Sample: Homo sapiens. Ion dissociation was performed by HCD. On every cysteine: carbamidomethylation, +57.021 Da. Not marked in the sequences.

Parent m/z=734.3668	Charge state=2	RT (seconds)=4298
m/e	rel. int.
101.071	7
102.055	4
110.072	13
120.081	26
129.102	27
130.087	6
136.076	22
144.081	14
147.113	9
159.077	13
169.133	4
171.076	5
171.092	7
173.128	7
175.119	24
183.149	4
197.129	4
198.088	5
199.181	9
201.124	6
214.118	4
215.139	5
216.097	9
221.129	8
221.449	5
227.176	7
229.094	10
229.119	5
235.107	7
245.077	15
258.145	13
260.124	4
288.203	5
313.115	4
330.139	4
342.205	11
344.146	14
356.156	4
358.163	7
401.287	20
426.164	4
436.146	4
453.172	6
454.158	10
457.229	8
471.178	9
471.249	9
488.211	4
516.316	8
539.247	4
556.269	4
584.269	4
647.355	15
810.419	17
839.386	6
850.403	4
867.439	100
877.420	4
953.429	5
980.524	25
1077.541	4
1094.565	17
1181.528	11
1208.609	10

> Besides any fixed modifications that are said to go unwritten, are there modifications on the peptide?
No.

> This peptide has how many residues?
13 residues.

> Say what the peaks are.
136.076 [immonium Y], 159.077 [b2], 175.119 [y1], 198.088 [int. TN-H2O], 199.181 [int. LL-CO], 201.124 [int. DL-CO], 216.097 [int. TN], 227.176 [int. LL], 229.094 [int. NN], 229.119 [int. DL], 260.124 [b3], 288.203 [y2], 330.139 [int. TNN], 342.205 [int. DLL], 356.156 [b4-H2O], 401.287 [y3], 488.211 [b5], 516.316 [y4], 584.269 [b6-NH3], 647.355 [y5], 810.419 [y6], 867.439 [y7], 980.524 [y8], 1077.541 [y9-NH3], 1094.565 [y9], 1208.609 [y10]

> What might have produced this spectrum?
* TGTNNLGYMDLLR, probability 99%

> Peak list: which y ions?
y1, y2, y3, y4, y5, y6, y7, y8, y9 and y10.

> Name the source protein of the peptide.
Cullin-associated NEDD8-dissociated protein 1 (CAND1, Q86VP6), residues 765 to 777.